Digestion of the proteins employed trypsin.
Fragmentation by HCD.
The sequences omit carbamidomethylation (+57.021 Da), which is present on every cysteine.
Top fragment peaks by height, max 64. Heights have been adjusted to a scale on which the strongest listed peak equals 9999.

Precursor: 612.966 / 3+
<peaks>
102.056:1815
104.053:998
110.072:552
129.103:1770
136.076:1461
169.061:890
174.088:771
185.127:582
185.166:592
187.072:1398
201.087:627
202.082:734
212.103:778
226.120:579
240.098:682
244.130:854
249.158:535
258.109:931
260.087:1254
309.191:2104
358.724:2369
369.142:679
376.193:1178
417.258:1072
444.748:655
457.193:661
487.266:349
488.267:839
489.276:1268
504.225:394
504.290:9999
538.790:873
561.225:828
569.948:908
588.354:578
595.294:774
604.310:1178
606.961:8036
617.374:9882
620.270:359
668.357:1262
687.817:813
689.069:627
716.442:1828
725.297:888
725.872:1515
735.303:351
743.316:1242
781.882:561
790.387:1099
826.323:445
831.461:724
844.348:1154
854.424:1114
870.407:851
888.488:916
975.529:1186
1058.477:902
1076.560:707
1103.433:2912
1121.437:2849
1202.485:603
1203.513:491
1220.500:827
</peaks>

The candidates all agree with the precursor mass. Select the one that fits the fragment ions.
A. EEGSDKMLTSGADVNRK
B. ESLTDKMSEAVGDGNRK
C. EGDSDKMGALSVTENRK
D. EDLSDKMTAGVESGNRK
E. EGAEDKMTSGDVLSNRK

E

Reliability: 99%
Explained peaks: a1 (102.06) | M immonium (104.05) | y1-H2O (129.10) | b2-H2O (169.06) | internal SN-CO (174.09) | b2 (187.07) | internal AE (201.09) | internal SN (202.08) | b3-H2O (240.10) | internal DK (244.13) | b3 (258.11) | internal SGD (260.09) | y5 2+ (309.19) | y6 2+ (358.72) | b4-H2O (369.14) | y3 (417.26) | y8 2+ (444.75) | y4-NH3 (487.27) | y9 2+ (488.27) | y4 (504.29) | y10 2+ (538.79) | b11 2+ (561.23) | y16 3+ (569.95) | y11 2+ (604.31) | precursor-H2O 3+ (606.96) | y5 (617.37) | y12 2+ (668.36) | y6 (716.44) | y13 2+ (725.87) | y14-NH3 2+ (781.88) | y14 2+ (790.39) | y7 (831.46) | b8-H2O (844.35) | y16 2+ (854.42) | y8 (888.49) | y9 (975.53) | y10 (1076.56) | b11-H2O (1103.43) | b11 (1121.44) | b12-H2O (1202.49) | b12 (1220.50)